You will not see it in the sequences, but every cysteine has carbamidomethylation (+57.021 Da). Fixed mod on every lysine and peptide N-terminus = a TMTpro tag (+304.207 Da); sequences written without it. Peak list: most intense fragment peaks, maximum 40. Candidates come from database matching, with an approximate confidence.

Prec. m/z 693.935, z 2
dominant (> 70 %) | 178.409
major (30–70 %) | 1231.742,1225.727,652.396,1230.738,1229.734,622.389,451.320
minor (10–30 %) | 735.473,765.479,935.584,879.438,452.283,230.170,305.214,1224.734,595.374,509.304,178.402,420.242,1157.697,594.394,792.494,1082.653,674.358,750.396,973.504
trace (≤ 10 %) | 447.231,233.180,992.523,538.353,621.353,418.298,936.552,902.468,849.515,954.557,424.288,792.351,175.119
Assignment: FGLLGGSK 0.99
Modified residues: only the fixed ones; Elemental formula: C52[13C]14H109N11[15N]4O16; Calculated monoisotopic mass: 1385.8528 Da; Explained intensity: 39%; Cleavages seen: 7 of 7; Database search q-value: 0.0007; Species: Homo sapiens; Measured neutral mass: 1385.855 Da
Peaks accounted for:
* 652.40 = y4
* 622.39 = b3
* 451.32 = y1
* 735.47 = b4
* 765.48 = y5
* 935.58 = y7
* 452.28 = b1
* 305.21 = cleaved tag
* 595.37 = y3
* 509.30 = b2
* 594.39 = a3
* 792.49 = b5
* 538.35 = y2
* 936.55 = b7
* 849.52 = b6
* 424.29 = a1
Probable co-eluting peptide: TSQEELLAEVVQGQSR (3+), giving y1 175.12, y4 447.23, b3 621.35, y6 674.36, b4 750.40, b5 879.44, y8 902.47, y9 973.50, b6 992.52

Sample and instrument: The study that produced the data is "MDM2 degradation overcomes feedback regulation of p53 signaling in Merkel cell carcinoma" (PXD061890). Sampled organism(s): Homo sapiens. Protein digestion was performed with trypsin. Instrument = Orbitrap Fusion Lumos; fragmentation = HCD.